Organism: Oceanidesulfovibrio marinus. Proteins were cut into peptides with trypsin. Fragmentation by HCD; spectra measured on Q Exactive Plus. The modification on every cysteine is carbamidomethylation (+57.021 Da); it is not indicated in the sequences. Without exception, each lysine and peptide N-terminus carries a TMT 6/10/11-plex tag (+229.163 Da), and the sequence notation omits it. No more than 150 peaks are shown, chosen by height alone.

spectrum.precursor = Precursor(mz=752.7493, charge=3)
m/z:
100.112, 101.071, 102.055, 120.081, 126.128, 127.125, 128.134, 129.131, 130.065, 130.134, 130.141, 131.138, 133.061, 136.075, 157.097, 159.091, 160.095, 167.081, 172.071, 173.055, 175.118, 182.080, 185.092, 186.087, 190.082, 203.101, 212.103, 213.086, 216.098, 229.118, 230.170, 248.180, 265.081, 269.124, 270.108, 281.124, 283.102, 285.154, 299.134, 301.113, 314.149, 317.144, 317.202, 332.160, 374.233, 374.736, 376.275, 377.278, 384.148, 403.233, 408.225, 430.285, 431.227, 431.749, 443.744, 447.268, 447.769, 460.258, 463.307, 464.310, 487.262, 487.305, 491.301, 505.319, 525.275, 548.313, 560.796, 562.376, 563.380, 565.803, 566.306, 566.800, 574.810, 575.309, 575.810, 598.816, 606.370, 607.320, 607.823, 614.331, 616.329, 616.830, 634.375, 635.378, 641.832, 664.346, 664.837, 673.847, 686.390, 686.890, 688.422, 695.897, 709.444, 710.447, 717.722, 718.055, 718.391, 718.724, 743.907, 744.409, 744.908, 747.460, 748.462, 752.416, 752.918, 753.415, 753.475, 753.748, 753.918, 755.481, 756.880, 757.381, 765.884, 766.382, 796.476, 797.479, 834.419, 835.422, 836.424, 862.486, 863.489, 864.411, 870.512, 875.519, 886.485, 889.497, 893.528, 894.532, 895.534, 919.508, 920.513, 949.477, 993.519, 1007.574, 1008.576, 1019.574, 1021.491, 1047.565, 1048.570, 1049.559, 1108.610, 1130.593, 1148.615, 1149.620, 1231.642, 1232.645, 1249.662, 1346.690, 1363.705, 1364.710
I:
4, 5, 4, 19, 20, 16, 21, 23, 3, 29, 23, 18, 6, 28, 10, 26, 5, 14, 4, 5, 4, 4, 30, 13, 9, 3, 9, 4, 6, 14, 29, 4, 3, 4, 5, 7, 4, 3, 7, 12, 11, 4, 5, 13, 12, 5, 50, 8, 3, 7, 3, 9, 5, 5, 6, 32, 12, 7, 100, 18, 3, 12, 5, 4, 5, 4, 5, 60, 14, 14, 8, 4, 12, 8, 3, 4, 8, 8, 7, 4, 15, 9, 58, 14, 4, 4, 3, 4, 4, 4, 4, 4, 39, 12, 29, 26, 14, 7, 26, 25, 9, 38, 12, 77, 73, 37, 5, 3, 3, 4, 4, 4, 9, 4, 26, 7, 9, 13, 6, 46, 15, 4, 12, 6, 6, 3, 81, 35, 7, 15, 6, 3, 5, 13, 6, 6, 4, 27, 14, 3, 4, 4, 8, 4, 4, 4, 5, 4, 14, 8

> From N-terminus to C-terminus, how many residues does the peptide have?
17 amino acid residues.

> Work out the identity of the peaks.
376.275 is y1 +K, 463.307 is y2 +S, 562.376 is y3 +V, 709.444 is y4 +F, 796.476 is y5 +S, 893.528 is y6 +P, 447.268 is y6++, 1007.574 is y7 +N, 1108.610 is y8 +T, 317.202 is b1 +S, 430.285 is b2 +L, 487.305 is b3 +G, 634.375 is b4 +F, 747.460 is b5 +L, 862.486 is b6 +D, 919.508 is b7 +G, 1047.565 is b8 +Q, 1148.615 is b9 +T, 1249.662 is b10 +T, 1363.705 is b11 +N, 875.519 is y6-H2O, 1130.593 is b9-H2O, 1231.642 is b10-H2O, 1019.574 is a8, 157.097 is int. PS-CO, 167.081 is int. PS-H2O, 173.055 is int. DG, 185.092 is int. PS, 186.087 is int. GQ, 203.101 is int. TT, 212.103 is int. NP, 216.098 is int. TN, 229.118 is int. LD, 281.124 is int. NPS-H2O, 299.134 is int. NPS, 301.113 is int. DGQ, 314.149 is int. PSF-H2O, 317.144 is int. TTN, 332.160 is int. PSF, 431.227 is int. PSFV, 101.071 is Q immonium, 120.081 is F immonium, 230.170 is intact tag, 126.128 is tag reporter, 127.125 is tag reporter, 128.134 is tag reporter, 129.131 is tag reporter, 130.134 is tag reporter, 130.141 is tag reporter, 131.138 is tag reporter, 377.278 is y1 M+1, 447.769 is y6++ M+1, 464.310 is y2 M+1, 563.380 is y3 M+1, 635.378 is b4 M+1, 710.447 is y4 M+1, 748.462 is b5 M+1, 797.479 is y5 M+1, 863.489 is b6 M+1, 894.532 is y6 M+1, 895.534 is y6 M+2, 920.513 is b7 M+1, 1008.576 is y7 M+1, 1048.570 is b8 M+1, 1149.620 is b9 M+1, 1232.645 is b10-H2O M+1, 1364.710 is b11 M+1

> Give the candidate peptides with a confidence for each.
SLGFLDGQTTNPSFVSK
P(correct): 99%
Other possibilities: none in contention

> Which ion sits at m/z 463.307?
That peak, m/z 463.307, is y2: the last 2 residues (SK), charge 1+.

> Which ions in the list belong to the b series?
b1, b2, b3, b4, b5, b6, b7, b8, b9, b10 and b11.

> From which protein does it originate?
Transaldolase (E8L03_20695, A0ABX6NLS1), residues 26 to 42; number of other genes with the same peptide: 1.

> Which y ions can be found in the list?
y1, y2, y3, y4, y5, y6, y7 and y8.